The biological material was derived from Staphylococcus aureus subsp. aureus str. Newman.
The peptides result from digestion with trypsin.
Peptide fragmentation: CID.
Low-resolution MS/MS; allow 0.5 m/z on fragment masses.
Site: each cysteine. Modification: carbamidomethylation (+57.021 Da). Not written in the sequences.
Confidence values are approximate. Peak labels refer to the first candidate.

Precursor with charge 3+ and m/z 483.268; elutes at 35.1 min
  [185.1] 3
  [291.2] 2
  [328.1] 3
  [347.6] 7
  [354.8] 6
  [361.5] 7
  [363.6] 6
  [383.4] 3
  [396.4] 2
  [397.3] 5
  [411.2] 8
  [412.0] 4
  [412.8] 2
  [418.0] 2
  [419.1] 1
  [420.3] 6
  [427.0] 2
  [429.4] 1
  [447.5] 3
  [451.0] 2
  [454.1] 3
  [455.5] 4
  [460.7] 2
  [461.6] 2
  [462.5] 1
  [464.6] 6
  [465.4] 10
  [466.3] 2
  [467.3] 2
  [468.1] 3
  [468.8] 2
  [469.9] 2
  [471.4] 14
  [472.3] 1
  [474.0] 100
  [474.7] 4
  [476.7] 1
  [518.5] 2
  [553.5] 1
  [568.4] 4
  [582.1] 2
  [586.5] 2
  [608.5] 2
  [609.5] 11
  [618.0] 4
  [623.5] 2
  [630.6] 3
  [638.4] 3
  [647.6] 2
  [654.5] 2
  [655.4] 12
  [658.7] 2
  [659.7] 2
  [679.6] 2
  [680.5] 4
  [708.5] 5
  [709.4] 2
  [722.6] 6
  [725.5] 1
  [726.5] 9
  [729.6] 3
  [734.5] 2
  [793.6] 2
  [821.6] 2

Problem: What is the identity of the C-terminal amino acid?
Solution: Lysine (K).

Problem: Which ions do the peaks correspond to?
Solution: 568.4 [y5], 655.4 [y6], 726.5 [y7], 420.3 [y8++], 609.5 [b5], 722.6 [b6], 708.5 [y7-H2O], 411.2 [y8-H2O++], 709.4 [y7-H2O iso1]

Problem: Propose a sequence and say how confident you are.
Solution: MK[+8.0142]EIVIASNNQGK[+8.0142]
Reliability: 0.99

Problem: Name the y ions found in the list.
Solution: y5, y6, y7 and y8.

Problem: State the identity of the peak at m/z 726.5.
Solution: The signal at m/z 726.5 is annotated y7: the last 7 residues (ASNNQGK), charge 1+.